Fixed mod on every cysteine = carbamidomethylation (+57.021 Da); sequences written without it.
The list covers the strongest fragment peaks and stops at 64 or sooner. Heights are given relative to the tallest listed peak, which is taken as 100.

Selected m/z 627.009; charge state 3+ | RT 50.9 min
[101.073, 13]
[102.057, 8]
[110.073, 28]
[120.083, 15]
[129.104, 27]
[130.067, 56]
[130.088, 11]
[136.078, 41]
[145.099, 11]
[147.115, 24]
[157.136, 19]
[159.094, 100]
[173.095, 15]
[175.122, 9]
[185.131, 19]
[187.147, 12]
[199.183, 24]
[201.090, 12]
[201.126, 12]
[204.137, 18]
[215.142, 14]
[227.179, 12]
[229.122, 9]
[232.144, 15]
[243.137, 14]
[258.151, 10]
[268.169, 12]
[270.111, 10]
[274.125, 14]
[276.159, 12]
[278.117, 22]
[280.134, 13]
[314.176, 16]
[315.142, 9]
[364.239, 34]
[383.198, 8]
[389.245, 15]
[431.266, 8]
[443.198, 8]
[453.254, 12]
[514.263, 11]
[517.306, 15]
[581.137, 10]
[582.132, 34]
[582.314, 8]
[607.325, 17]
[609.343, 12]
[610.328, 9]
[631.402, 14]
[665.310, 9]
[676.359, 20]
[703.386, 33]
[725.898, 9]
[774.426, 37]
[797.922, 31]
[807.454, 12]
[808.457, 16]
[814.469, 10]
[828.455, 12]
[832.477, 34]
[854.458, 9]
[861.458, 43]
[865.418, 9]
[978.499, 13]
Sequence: ILHPAVSNWSAWQIEK
Estimated probability: 99%
Molecular formula: C88H131N23O23 | Share of listed intensity explained: 48% | Cleavages seen: 11 of 15 | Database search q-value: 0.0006 | Order not shown by the fragments: P4-V6, S7-N8
Explained peaks: [(101.07, "immonium Q"), (102.06, "immonium E"), (110.07, "immonium H"), (129.10, "y(1)-18"), (130.09, "y(1)-17"), (147.12, "y(1)"), (159.09, "immonium W"), (199.18, "a(2)"), (215.14, "internal IE-28"), (227.18, "b(2)"), (243.14, "internal IE"), (258.15, "y(2)-18"), (268.17, "internal PAV"), (274.13, "internal WS"), (276.16, "y(2)"), (364.24, "b(3)"), (389.25, "y(3)"), (517.31, "y(4)"), (631.40, "b(6)"), (703.39, "y(5)"), (774.43, "y(6)"), (814.47, "b(8)-18"), (832.48, "b(8)"), (861.46, "y(7)")]

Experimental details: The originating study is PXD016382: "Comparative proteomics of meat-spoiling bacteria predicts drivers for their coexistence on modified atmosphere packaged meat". The sample: material: bacterial cells; medium: meat simulation medium; time: exponential growth phase. Enzymatic digestion was performed using trypsin. Recorded with HCD fragmentation (instrument: Q Exactive HF-X).